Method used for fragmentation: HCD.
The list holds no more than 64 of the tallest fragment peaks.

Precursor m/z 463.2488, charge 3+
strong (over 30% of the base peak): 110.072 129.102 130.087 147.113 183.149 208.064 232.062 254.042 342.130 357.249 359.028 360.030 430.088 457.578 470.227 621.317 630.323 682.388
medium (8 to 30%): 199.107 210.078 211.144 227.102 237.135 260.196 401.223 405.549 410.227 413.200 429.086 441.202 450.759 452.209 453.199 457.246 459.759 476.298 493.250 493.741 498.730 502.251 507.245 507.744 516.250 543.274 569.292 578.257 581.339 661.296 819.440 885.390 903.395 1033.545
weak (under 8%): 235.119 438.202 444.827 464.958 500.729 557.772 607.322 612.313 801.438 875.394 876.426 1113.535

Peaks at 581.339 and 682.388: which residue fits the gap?
With a residue mass of 101.048, threonine (T) matches the gap of 101.049.

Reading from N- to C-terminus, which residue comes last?
K, lysine.

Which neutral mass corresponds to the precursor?
1386.725 Da, the result of (m/z minus 1.00728) times 3.

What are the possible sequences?
KPEDVHTSHPLK
P(correct): 99%

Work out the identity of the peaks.
mz,ion
110.072,imm H
129.102,y1-18
130.087,y1-17
147.113,y1
183.149,int. PL-28
211.144,int. PL
227.102,b4-17^2+
235.119,int. HP
237.135,int. VH
260.196,y2
342.130,int. PED
357.249,y3
401.223,y7-18^2+
410.227,y7^2+
450.759,y8-18^2+
452.209,b4-18
453.199,b4-17
457.246,precursor-18^3+
457.578,precursor-17^3+
459.759,y8^2+
470.227,b4
476.298,y4-18
507.245,b9-18^2+
507.744,b9-18^2+ iso1
516.250,b9^2+
569.292,b5
578.257,int. PEDVH
581.339,y5
612.313,b11-18^2+
621.317,b11^2+
630.323,y11^2+
682.388,y6
801.438,y7-18
819.440,y7
876.426,b8-18
1033.545,y9

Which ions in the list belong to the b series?
b4, b5, b9 and b11.